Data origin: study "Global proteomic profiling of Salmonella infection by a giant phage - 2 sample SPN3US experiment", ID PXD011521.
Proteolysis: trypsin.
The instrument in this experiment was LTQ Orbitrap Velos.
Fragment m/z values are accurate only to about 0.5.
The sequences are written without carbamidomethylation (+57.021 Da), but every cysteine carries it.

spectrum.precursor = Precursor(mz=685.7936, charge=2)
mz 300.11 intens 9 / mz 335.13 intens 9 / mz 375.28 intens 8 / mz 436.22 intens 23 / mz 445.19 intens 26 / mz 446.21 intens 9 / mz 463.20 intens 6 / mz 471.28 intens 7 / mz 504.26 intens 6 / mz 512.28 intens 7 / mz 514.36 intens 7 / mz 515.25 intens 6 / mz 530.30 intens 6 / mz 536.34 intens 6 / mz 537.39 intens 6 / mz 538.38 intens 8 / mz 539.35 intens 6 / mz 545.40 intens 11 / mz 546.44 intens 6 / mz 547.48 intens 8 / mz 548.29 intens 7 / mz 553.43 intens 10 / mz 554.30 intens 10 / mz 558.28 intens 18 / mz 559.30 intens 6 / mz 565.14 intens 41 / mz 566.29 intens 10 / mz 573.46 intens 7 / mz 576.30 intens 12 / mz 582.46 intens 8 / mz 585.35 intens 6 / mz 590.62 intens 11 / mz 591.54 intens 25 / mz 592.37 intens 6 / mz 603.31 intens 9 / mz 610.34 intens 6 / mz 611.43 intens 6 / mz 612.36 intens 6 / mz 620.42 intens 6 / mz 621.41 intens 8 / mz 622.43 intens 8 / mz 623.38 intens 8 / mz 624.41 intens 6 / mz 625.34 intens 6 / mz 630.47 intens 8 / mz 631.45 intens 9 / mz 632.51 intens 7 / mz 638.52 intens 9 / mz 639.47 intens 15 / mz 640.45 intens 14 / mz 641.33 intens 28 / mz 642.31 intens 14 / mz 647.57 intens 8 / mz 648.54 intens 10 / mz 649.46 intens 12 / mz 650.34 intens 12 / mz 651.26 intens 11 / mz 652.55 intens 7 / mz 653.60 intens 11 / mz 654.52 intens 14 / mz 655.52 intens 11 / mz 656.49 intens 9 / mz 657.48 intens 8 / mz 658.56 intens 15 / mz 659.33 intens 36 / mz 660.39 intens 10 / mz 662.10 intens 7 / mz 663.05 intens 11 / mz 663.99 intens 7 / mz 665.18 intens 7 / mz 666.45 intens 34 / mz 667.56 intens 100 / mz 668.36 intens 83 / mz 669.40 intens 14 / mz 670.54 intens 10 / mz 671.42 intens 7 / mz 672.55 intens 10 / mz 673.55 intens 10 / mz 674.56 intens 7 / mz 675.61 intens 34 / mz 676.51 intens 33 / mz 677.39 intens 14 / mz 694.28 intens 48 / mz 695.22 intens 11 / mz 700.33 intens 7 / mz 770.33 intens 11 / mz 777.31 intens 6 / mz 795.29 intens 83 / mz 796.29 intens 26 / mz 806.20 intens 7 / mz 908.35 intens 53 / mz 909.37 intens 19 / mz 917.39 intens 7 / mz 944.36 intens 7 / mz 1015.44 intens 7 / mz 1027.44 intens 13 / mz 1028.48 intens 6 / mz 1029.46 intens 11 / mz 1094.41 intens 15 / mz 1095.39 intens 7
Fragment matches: 335.13 [y2], 436.22 [y3], 565.14 [y4], 694.28 [y5], 795.29 [y6], 908.35 [y7], 1094.41 [y9], 621.41 [y10++], 463.20 [b4], 576.30 [b5], 777.31 [y6-H2O], 445.19 [b4-H2O], 558.28 [b5-H2O], 659.33 [b6-H2O], 917.39 [b8-H2O], 446.21 [b4-H2O isotope], 559.30 [b5-H2O isotope], 566.29 [y4 isotope], 660.39 [b6-H2O isotope], 695.22 [y5 isotope], 796.29 [y6 isotope], 909.37 [y7 isotope], 1095.39 [y9 isotope]
Rank 1: EFGELTEETCR, probability 0.99
Molecular formula: C56H87N15O23S | Theoretical neutral mass: 1369.5820 Da | Explained intensity: 34% | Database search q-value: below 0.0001 | Measured neutral mass: 1369.573 Da